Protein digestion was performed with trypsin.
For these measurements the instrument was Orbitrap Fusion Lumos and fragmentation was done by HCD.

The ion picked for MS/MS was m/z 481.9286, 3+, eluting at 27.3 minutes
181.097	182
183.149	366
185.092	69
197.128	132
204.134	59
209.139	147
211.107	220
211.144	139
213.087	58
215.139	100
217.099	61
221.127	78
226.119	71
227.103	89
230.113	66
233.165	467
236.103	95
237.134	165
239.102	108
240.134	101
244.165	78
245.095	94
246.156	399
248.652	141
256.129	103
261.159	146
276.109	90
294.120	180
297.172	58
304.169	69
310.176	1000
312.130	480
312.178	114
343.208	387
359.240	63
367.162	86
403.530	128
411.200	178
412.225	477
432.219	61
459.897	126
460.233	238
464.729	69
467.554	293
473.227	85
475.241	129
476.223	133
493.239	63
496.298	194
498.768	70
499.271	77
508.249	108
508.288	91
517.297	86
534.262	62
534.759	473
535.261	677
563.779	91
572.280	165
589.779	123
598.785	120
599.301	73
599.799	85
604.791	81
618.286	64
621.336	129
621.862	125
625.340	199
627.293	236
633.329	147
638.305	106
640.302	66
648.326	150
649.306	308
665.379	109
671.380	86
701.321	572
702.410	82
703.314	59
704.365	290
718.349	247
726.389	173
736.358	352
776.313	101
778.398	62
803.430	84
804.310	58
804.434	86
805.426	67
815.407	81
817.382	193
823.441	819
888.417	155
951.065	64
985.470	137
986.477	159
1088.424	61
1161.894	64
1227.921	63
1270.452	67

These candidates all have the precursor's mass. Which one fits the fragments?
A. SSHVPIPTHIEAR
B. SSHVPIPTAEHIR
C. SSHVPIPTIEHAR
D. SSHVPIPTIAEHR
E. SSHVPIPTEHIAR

Option E.

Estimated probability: 0.99
Assignments: 246.156 [y2], 248.652 [y4^2], 294.120 [b3-18], 304.169 [y5-18^2], 312.130 [b3], 359.240 [y3], 411.200 [b4], 412.225 [y7^2], 496.298 [y4], 508.249 [b5], 508.288 [y9-18^2], 517.297 [y9^2], 534.262 [b10-18^2], 621.336 [b6], 625.340 [y5], 726.389 [y6], 805.426 [y7-18], 823.441 [y7]